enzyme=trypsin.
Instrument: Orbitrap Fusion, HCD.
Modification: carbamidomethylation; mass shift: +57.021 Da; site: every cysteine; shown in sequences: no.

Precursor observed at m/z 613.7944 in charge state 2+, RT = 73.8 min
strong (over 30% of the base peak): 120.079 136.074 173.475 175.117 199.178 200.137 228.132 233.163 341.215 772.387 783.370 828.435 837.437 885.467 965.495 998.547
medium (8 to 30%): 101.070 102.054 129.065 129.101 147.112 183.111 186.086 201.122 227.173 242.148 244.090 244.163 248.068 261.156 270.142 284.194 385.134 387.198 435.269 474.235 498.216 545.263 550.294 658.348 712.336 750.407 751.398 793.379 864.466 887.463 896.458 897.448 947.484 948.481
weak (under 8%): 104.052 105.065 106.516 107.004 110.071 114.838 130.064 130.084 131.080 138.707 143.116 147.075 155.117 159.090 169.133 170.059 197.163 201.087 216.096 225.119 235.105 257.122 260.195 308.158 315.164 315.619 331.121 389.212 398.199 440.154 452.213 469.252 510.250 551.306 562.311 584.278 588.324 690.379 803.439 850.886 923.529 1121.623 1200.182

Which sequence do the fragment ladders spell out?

The precursor at m/z 613.7944, charge 2+, has a neutral mass of 1225.574 Da.

Beginning at water plus a proton (19.018), read the y ions from the C-terminus:
y1 175.117: +156.099 = R
y3 469.252: +294.135 = a mass that would fit F + F
y4 584.278: +115.026 = D
y5 712.336: +128.058 = Q
y6 783.370: +71.034 = A
y7 896.458: +113.088 = L/I
The gap from the last y ion to the whole peptide (MH+) is 330.12, which corresponds to a stretch of undetermined residues

The b-ion series, read from the N-terminus, with a start of 1.007 (one proton):
b 129.065: +128.058 = a gap (could be Q, or A + G, in either order)
b 244.090: +115.025 = D
b 331.121: +87.031 = S

Together the steps give [gap 128.058]DSLAQD[gap 294.135]R, with each open stretch written as its mass. Each L may be isoleucine.

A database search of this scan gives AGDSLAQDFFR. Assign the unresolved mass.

128.058 = AG (calculated 128.059)
294.135 = FF (calculated 294.137)
The peptide's calculated mass is 1225.573 Da.

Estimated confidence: 99%
Fragment ions:
- 120.079: imm F
- 783.370: y6
- 175.117: y1
- 896.458: y7
- 244.090: b3
- 712.336: y5
- 101.070: a2
- 129.065: b2
- 216.096: a3
- 584.278: y4
- 469.252: y3
- 331.121: b4